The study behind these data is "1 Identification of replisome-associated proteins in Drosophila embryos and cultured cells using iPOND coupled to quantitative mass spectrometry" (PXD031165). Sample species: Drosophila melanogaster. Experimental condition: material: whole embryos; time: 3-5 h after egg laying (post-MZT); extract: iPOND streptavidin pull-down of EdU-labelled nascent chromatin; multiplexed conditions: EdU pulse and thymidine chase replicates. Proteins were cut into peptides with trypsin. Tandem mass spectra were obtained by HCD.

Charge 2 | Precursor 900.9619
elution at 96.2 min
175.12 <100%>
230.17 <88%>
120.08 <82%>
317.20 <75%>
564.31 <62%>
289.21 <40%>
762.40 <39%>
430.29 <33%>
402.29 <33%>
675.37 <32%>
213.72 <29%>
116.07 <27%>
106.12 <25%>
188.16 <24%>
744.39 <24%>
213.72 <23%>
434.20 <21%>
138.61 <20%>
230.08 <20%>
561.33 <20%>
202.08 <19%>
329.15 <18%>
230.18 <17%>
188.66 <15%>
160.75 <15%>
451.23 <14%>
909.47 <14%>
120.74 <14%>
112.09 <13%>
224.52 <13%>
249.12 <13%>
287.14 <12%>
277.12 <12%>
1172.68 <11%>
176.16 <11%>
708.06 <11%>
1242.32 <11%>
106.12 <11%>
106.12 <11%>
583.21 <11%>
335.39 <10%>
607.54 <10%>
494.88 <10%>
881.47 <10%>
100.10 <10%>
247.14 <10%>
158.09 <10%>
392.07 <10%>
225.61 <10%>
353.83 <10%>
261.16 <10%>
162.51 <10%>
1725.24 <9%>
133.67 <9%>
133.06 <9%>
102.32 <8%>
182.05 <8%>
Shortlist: {"[TMT6plex]-SIMNSFVNDIFER": 0.99}
Modifications: a TMT 6/10/11-plex tag on the N-terminus; Formula: C77[13C]4H126N19[15N]O24S; Precursor error: +0.7 ppm; Backbone bonds with an ion: 9 of 12; Protein: Histone H2B (His2B, P02283); Location: 58-70; Species: Drosophila melanogaster; Measured neutral mass: 1799.909 Da; Cleavage: one end was not made by the enzyme; Order not shown by the fragments: V7-D9, F11-E12
Interpreted peaks: 175.12: y1 | 451.23: y3 | 564.31: y4 | 317.20: b1 | 430.29: b2 | 561.33: b3 | 675.37: b4 | 762.40: b5 | 909.47: b6 | 158.09: y1-NH3 | 287.14: y2-NH3 | 434.20: y3-NH3 | 744.39: b5-H2O | 289.21: a1 | 402.29: a2 | 881.47: a6 | 202.08: int. NS | 230.08: int. ND | 247.14: int. FV | 249.12: int. FE-CO | 261.16: int. IF | 277.12: int. FE | 329.15: int. VND | 112.09: immonium R-NH3 | 120.08: immonium F | 230.17: intact tag